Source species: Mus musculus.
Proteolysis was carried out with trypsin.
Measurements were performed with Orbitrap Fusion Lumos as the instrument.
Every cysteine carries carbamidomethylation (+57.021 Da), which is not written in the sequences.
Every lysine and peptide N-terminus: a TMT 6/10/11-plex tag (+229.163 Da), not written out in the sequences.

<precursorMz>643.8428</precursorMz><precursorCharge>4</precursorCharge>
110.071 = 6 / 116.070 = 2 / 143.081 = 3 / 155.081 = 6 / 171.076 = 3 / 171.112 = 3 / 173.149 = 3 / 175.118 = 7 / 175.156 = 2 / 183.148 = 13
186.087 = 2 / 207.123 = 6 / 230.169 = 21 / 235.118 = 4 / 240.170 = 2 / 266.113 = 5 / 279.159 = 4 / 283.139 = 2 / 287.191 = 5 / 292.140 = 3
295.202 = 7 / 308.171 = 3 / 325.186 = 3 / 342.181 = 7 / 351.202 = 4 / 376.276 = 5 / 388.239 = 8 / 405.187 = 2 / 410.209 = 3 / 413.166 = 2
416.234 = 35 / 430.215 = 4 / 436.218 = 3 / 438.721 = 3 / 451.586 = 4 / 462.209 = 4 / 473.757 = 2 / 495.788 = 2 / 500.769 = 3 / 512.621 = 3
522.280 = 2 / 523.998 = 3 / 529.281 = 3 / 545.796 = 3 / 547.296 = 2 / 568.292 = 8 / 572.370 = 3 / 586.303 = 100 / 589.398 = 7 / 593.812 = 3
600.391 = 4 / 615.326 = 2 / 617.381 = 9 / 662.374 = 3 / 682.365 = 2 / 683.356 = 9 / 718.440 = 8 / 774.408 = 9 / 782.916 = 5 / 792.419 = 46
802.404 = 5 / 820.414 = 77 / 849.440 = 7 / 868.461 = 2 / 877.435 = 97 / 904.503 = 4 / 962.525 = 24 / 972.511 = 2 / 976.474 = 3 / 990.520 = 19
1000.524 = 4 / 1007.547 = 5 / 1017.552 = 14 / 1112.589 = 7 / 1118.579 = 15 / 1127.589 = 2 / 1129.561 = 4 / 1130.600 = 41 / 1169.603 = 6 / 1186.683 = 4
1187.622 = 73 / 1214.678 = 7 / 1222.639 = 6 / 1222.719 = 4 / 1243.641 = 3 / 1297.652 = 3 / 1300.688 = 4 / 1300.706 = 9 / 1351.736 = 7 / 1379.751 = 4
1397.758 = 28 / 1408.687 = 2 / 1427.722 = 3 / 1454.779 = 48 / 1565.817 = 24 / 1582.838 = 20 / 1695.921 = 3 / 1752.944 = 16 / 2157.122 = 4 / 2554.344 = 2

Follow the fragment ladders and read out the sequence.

The precursor's neutral mass is 2571.342 Da, given m/z 643.8428 and charge 4+.

y-ion series, C-terminus onward, starting at 19.018 (water plus a proton):
y1 175.118: +156.100 = R
y3 589.398: +414.280 = a gap that could be G + K(+229.16)
y4 718.440: +129.042 = E
y ion 904.503: +186.063 = a gap that could be W, or A + D, or E + G
y ion 1017.552: +113.049 = P(+15.99)
y ion 1130.600: +113.048 = P(+15.99)
y ion 1187.622: +57.022 = G
y ion 1300.706: +113.084 = L/I
y ion 1397.758: +97.052 = P
y ion 1454.779: +57.021 = G
y ion 1582.838: +128.059 = Q
y ion 1695.921: +113.083 = L/I
y ion 1752.944: +57.023 = G
y ion 2157.122: +404.178 = an unresolved gap
Whole peptide (MH+) minus the last y ion: 415.23 = a gap that could be W, or A + D, or E + G, after taking off the terminal +229.16

Take a proton (1.007) as the start and read the b series from the N-terminus:
b1 287.191: +286.184 = G with the terminal +229.16
b2 416.234: +129.043 = E
b3 529.281: +113.047 = P(+15.99)
b4 586.303: +57.022 = G
b5 683.356: +97.053 = P
b6 820.414: +137.058 = H
b7 877.435: +57.021 = G
b8 990.520: +113.085 = L/I
b9 1118.579: +128.059 = Q

The steps fix GEP[Oxidation]GPHGLQGPLGP[Oxidation]P[Oxidation]<186.063>E<414.280>R, where a mass stands for residues that they leave open. Read L as L or I.

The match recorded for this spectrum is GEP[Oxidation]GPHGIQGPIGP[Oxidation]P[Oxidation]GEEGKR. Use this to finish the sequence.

186.063: GE, 186.064 by calculation
414.280: GK[TMT6plex], 414.279 by calculation
The whole peptide comes to 2571.345 Da, against 2571.342 measured.

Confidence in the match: 90%
Fragment annotation: 175.118 = y1; 589.398 = y3; 295.202 = y3^2; 718.440 = y4; 904.503 = y6; 1017.552 = y7; 1130.600 = y8; 1187.622 = y9; 1300.706 = y10; 1397.758 = y11; 1454.779 = y12; 1582.838 = y13; 1695.921 = y14; 1752.944 = y15; 2157.122 = y19; 287.191 = b1; 416.234 = b2; 529.281 = b3; 586.303 = b4; 683.356 = b5; 820.414 = b6; 877.435 = b7; 990.520 = b8; 1118.579 = b9; 572.370 = y3-NH3; 1000.524 = y7-NH3; 500.769 = y7-NH3^2; 1112.589 = y8-H2O; 1169.603 = y9-H2O; 1379.751 = y11-H2O; 1565.817 = y13-NH3; 782.916 = y13-H2O^2; 868.461 = y15-NH3^2; 568.292 = b4-H2O; 802.404 = b6-H2O; 430.215 = b7-H2O^2; 972.511 = b8-H2O; 388.239 = a2; 792.419 = a6; 849.440 = a7; 962.525 = a8; 143.081 = int P[Oxidation]G-CO; 155.081 = int GP; 171.076 = int P[Oxidation]G; 171.112 = int GI; 186.087 = int QG; 207.123 = int PH-CO; 235.118 = int PH; 283.139 = int QGP; 292.140 = int GPH; 308.171 = int HGI; 325.186 = int GPIG; 405.187 = int P[Oxidation]GPH; 413.166 = int P[Oxidation]P[Oxidation]GE; 462.209 = int P[Oxidation]GPHG; 110.071 = imm(H); 230.169 = tag ion